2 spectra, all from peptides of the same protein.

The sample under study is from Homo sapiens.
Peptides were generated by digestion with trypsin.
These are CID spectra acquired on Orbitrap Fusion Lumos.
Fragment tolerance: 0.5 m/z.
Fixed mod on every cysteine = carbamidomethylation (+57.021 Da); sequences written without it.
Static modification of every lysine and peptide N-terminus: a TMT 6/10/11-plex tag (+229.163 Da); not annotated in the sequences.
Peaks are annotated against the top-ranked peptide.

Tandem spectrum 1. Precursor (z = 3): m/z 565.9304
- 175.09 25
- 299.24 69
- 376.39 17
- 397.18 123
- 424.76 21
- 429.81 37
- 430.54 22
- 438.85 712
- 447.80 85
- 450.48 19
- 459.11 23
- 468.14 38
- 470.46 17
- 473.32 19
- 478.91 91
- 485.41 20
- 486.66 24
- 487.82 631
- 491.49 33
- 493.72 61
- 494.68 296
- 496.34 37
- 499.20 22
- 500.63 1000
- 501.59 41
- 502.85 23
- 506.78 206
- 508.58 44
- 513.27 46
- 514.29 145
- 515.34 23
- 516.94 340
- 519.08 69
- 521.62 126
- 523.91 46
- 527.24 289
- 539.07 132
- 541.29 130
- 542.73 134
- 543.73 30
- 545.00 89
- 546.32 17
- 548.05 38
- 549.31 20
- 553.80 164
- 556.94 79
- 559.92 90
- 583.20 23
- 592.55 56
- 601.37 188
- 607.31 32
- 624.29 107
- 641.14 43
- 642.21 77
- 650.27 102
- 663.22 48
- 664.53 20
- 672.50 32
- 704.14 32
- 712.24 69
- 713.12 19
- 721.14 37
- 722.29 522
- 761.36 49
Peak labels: y(1) (175.09); y(4) (514.29); y(7)++ (487.82); y(10)++ (650.27); b(1) (397.18); b(3) (607.31); b(4) (722.29); y(7)-H3PO4++ (438.85); y(7)-H2O++ (478.91); y(10)-H3PO4++ (601.37); b(4)-H3PO4 (624.29); b(7)-H3PO4++ (542.73); precursor-H2O+++ (559.92); y(4) M+1 (515.34)
Candidate: S[Phospho]PLDHRS[Phospho]PLER
Match confidence: 99%

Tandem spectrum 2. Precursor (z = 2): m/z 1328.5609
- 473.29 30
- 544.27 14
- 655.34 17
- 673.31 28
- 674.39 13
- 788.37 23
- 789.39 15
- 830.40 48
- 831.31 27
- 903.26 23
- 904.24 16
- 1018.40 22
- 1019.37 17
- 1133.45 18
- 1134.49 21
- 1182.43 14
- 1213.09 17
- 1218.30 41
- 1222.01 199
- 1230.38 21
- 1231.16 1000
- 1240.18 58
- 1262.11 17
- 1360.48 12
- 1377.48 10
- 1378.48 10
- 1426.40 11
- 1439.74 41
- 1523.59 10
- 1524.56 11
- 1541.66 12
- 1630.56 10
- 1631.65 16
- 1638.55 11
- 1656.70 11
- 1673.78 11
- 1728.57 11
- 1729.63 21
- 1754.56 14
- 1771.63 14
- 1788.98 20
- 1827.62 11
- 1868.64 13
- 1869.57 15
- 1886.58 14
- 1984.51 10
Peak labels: y(2) (473.29); y(3) (544.27); y(4) (673.31); y(5) (788.37); y(6) (903.26); y(7) (1018.40); b(3) (830.40); b(9) (1638.55); b(11) (1868.64); y(9)-H2O (1230.38); y(13)-H3PO4 (1728.57); y(4) M+1 (674.39); y(5) M+1 (789.39); b(3) M+1 (831.31); y(6) M+1 (904.24); y(7) M+1 (1019.37); b(11) M+1 (1869.57)
Candidate: KQDS[Phospho]S[Phospho]DEDDDDDEAPK
Match confidence: 99%

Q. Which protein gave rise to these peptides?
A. Chromodomain-helicase-DNA-binding protein 2 (CHD2, O14647).